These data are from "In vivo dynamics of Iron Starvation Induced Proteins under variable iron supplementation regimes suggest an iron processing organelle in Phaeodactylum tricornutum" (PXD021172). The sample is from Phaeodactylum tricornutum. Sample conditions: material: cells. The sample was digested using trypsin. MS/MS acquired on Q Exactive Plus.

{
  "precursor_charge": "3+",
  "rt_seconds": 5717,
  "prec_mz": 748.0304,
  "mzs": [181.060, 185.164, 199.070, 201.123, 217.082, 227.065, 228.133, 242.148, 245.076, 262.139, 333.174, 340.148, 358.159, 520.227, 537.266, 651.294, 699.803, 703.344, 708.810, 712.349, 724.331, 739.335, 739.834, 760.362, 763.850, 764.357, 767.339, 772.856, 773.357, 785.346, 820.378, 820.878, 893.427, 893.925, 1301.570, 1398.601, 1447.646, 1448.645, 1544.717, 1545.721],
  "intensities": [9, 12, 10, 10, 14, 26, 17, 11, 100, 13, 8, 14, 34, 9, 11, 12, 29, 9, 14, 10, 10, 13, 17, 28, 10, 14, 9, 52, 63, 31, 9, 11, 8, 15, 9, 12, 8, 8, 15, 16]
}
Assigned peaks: 262.139: y2, 333.174: y3, 537.266: y5, 1447.646: y13, 724.331: y13++, 1544.717: y14, 772.856: y14++, 893.427: y17++, 245.076: b2, 358.159: b3, 763.850: y14-H2O++, 820.878: y15-NH3++, 227.065: b2-H2O, 340.148: b3-H2O, 217.082: a2, 228.133: internal VGA, 242.148: internal GAI, 764.357: y14-H2O++ 13C, 773.357: y14++ 13C, 893.925: y17++ 13C, 1448.645: y13 13C, 1545.721: y14 13C
Ranked matches:
- EDLVGAIPPVGFFDPLGFADK with a calcium ion in place of two protons (+37.947 Da) (unlocalised) - about even, 40%
- another sequence or form - about even, 60%
Precursor neutral mass: 2241.069 Da